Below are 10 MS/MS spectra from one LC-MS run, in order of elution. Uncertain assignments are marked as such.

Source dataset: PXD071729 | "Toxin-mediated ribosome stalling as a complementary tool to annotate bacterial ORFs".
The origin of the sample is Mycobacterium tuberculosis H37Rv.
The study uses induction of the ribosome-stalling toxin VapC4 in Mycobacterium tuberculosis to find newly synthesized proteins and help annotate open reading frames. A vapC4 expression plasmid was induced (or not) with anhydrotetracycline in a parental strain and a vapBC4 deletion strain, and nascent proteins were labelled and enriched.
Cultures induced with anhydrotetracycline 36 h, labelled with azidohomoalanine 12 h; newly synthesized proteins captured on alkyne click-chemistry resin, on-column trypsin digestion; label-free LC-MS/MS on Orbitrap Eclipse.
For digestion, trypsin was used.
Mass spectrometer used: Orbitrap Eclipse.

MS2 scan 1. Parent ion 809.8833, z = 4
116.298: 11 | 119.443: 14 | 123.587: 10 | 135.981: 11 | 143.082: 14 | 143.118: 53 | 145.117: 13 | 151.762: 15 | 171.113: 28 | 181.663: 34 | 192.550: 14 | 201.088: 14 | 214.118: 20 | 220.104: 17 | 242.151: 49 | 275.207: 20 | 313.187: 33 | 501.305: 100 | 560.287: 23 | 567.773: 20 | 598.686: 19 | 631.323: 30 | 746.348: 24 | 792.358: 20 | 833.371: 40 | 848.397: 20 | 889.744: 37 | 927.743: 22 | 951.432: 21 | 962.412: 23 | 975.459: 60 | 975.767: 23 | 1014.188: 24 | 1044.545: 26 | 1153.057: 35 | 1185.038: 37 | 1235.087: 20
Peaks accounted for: 275.207 y2 +KK, 501.305 y4 +PE, 927.743 y27+++, 951.432 y28+++ +A, 171.113 b2 +GL, 242.151 b3 +A, 313.187 b4 +A, 143.118 a2, 214.118 int(AAA)
Match: GLAAAADGAAVGC(cam)GHAGDGNVHM(ox)AIAC(cam)KDPEKK with an M+1 precursor
Estimated probability: 60%

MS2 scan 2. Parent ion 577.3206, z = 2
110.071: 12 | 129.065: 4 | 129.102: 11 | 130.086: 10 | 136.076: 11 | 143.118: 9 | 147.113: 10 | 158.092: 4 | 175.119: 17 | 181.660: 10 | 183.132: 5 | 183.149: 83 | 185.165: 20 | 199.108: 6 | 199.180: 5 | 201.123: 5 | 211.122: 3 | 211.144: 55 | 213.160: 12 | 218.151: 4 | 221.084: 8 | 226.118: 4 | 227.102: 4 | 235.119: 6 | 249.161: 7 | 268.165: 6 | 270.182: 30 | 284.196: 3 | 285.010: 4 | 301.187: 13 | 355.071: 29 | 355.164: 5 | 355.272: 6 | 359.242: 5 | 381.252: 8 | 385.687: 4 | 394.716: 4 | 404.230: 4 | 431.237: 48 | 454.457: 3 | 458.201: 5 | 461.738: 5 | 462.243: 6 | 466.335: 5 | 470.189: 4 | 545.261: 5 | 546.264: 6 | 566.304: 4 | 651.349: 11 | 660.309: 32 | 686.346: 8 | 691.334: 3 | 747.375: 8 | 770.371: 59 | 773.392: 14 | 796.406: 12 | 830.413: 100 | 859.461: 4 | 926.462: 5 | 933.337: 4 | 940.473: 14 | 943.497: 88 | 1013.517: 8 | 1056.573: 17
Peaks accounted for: 175.119 y1 +R, 431.237 y5, 546.264 y6 +D, 660.309 y7 +N, 773.392 y8 +I, 830.413 y9 +G, 943.497 y10 +I, 1056.573 y11 +L, 211.144 b2 +PL, 381.252 b4 +IG, 158.092 y1-NH3, 183.149 a2, 129.065 int(GA), 284.196 int(LIG)
Match: PLIGINDGAGAR
Estimated probability: 99%

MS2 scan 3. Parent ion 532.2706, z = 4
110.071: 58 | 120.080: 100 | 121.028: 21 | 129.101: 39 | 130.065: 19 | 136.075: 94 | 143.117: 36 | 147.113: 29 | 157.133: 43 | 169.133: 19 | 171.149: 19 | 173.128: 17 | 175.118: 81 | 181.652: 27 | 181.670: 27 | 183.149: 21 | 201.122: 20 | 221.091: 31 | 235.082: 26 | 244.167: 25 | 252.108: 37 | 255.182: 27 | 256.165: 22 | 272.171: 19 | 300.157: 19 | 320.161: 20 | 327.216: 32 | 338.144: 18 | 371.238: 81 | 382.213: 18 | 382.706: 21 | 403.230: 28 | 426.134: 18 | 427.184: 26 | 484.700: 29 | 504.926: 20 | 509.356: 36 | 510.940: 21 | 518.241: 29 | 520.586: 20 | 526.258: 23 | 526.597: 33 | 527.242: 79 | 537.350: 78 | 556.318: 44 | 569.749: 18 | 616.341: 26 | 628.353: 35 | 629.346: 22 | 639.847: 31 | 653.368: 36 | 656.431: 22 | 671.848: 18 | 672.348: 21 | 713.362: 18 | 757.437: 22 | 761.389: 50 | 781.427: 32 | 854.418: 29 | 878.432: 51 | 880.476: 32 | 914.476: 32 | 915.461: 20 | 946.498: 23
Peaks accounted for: 175.118 y1 +R, 371.238 y3 +PV, 556.318 y5 +GQ, 946.498 y8 +W(kyn)SL, 761.389 y13++, 854.418 y15++ +AD, 221.091 b2 +YG, 320.161 b3 +V, 256.165 int(GVV), 110.071 Imm-H, 120.080 Imm-F, 136.075 Imm-Y
Match: YGVVADPFGHHW(kyn)SLGQPVR
Estimated probability: 35%

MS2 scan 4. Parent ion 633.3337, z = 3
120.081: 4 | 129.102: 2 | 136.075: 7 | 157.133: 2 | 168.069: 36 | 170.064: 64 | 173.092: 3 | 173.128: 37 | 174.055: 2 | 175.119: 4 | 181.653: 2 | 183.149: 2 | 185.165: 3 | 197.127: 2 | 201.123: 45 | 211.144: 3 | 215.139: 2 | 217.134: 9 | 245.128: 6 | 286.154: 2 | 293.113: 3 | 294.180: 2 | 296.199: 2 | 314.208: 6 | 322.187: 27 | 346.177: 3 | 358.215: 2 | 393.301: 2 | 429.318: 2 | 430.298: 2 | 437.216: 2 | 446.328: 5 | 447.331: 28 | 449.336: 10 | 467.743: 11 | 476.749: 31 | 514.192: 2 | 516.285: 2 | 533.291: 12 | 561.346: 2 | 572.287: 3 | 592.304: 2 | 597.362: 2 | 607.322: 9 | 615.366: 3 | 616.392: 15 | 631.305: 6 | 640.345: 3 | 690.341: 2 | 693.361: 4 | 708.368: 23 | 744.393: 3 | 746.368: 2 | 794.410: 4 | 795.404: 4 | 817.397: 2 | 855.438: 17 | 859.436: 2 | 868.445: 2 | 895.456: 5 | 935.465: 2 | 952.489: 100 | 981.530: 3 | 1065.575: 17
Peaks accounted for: 592.304 y6, 693.361 y7 +T, 794.410 y8 +T, 895.456 y9 +T, 746.368 b7, 817.397 b8 +A, 129.102 y1-H2O, 201.123 y2-NH3, 868.445 y17-H2O++, 136.075 Imm-Y
Match: AAYEPTLAALTTTMTAAAK with an M+2 precursor
Estimated probability: 70%

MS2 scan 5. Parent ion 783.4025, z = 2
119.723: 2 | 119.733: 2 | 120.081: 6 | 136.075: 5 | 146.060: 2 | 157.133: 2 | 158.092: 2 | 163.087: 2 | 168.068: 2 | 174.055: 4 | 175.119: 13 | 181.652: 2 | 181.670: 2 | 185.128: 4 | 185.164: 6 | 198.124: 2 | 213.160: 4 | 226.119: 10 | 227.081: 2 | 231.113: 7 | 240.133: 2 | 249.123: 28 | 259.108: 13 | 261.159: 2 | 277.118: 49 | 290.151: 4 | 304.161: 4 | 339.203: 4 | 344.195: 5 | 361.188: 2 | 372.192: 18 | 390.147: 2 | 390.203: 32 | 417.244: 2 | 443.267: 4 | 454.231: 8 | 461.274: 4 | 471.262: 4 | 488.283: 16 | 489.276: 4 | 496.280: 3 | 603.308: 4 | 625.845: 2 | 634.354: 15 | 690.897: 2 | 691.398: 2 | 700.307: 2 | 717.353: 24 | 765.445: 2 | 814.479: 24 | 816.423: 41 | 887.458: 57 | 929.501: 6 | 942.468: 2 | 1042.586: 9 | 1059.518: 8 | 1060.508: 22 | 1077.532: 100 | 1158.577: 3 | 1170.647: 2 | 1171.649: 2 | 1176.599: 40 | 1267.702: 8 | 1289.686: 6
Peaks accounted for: 175.119 y1 +R, 304.161 y2 +E, 417.244 y3 +I, 488.283 y4 +A, 603.308 y5 +D, 717.353 y6 +N, 816.423 y7 +V, 887.458 y8 +A, 1077.532 y9 +W(kyn), 1176.599 y10 +V, 1289.686 y11 +L, 277.118 b2 +EF, 390.203 b3 +L, 489.276 b4 +V, 158.092 y1-NH3, 1059.518 y9-H2O, 259.108 b2-H2O, 372.192 b3-H2O, 471.262 b4-H2O, 1060.508 b9-H2O, 249.123 a2, 461.274 a4, 157.133 int(AI-CO), 185.128 int(AI), 185.164 int(LV-CO), 213.160 int(LV), 261.159 int(FL), 290.151 int(VW(kyn)), 361.188 int(VW(kyn)A), 120.081 Imm-F
Match: EFLVW(kyn)AVNDAIER
Estimated probability: 90%

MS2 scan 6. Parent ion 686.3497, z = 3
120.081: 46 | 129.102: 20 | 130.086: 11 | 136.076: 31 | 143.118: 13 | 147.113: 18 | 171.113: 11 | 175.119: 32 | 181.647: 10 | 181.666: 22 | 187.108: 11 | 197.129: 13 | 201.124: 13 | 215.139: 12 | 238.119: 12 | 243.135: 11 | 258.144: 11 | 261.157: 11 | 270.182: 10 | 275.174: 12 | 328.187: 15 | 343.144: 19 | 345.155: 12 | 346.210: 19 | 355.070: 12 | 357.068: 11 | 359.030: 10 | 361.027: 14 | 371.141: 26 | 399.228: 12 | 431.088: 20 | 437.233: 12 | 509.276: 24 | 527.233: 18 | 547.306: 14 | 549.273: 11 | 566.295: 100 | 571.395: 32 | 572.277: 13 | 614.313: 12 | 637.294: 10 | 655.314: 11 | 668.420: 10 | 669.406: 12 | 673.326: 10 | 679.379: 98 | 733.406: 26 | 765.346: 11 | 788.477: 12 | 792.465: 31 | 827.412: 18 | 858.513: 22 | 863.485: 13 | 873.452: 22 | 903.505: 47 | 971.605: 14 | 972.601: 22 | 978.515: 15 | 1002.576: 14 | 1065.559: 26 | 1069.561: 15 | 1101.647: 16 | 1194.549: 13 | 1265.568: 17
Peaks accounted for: 147.113 y1 +K, 275.174 y2 +Q, 346.210 y3 +A, 509.276 y4 +Y, 566.295 y5 +G, 679.379 y6 +I, 792.465 y7 +L, 863.485 y8 +A, 978.515 y9 +D, 1065.559 y10 +S, 171.113 b2 +VA, 572.277 b6, 673.326 b7 +T, 1194.549 b12, 1265.568 b13 +A, 129.102 y1-H2O, 130.086 y1-NH3, 258.144 y2-NH3, 549.273 y5-NH3, 655.314 b7-H2O, 827.412 b9-H2O, 143.118 a2, 345.155 int(PGW(kyn)), 120.081 Imm-F, 136.076 Imm-Y
Match: VAGPGW(kyn)TATFSDALIGYAQK
Estimated probability: 85%

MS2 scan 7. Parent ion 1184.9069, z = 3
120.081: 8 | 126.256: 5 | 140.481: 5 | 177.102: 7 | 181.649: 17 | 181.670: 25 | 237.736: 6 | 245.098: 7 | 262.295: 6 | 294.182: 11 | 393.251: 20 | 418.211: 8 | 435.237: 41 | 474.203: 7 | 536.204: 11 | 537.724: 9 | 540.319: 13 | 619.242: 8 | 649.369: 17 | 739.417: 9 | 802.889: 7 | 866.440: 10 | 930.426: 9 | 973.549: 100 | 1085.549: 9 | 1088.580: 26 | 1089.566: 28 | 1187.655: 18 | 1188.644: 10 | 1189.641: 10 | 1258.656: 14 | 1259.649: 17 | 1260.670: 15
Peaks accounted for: 435.237 y3 +PYR, 649.369 y5 +TL, 973.549 y9, 1088.580 y10 +D, 1187.655 y11 +V, 866.440 y16++, 536.204 b5, 930.426 b9, 418.211 y3-NH3, 619.242 b6-H2O, 177.102 a2, 245.098 int(PM(ox)), 294.182 int(PPV), 393.251 int(PPVV), 474.203 int(PM(ox)TQ), 540.319 int(PPVVF), 120.081 Imm-F
Match: GFDDTTPPVVFAQSGWNPM(ox)TQAVDPAGVTLPYR with an M+2 precursor
Estimated probability: 85%

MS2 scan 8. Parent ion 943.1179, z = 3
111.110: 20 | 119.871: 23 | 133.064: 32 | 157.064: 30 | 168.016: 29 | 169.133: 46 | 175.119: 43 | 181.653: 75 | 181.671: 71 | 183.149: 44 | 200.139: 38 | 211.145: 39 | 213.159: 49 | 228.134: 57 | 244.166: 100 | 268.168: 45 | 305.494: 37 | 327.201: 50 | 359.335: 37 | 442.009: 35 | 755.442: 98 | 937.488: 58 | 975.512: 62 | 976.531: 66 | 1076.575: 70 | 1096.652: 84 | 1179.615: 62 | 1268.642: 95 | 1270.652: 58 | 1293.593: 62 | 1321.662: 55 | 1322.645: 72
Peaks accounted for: 175.119 y1 +R, 755.442 y7, 1076.575 y10 +TGY, 1321.662 y12 +NM
Match: AESQWFAAAGC(cam)NLVNMTGYPEAVLAR with an M+1 precursor
Estimated probability: 60%

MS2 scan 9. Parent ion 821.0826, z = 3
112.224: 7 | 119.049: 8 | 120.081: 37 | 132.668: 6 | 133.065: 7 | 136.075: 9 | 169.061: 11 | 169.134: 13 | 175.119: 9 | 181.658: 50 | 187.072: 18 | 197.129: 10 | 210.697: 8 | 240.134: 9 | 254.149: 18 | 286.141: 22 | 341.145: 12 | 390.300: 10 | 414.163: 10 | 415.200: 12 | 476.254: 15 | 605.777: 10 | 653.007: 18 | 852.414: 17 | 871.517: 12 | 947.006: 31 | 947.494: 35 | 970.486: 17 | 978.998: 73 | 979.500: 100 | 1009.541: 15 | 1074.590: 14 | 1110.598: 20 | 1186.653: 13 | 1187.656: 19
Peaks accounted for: 175.119 y1 +R, 1009.541 y8, 1110.598 y9 +T, 852.414 y14++, 978.998 y17++ +PGV, 187.072 b2 +EG, 286.141 b3 +V, 970.486 y17-NH3++, 169.061 b2-H2O, 415.200 b4-H2O, 254.149 int(PGV), 120.081 Imm-F, 979.500 y17++ M+1
Match: EGVFAPGVIDAM(ox)FTHQVDELLR with an M+1 precursor
Estimated probability: 90%

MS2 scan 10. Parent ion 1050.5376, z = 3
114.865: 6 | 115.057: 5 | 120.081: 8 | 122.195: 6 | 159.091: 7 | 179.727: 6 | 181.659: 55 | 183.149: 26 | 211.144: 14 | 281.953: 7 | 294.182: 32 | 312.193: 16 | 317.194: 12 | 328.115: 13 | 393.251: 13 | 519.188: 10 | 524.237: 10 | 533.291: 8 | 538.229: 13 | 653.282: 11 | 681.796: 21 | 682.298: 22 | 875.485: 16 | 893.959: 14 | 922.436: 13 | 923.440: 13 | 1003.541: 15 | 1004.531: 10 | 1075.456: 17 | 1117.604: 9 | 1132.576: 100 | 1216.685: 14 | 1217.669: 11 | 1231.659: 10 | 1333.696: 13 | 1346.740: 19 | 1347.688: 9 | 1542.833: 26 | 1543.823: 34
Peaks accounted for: 317.194 y3 +AAR, 922.436 y10, 1132.576 y12 +PI, 1231.659 y13 +V, 1542.833 y16 +PIT, 1075.456 b10, 294.182 int(PIT-H2O), 312.193 int(PIT), 120.081 Imm-F, 159.091 Imm-W, 923.440 y10 M+1, 1543.823 y16 M+1
Match: TPADAM(ox)TQGWFTGLIPITVPIAGSAFGDAAR with an M+1 precursor
Estimated probability: 50%
Next best: TPADAMTQGW(ox)FTGLIPITVPIAGSAFGDAAR with an M+1 precursor, probability 5%
These differ only in where the modification sits.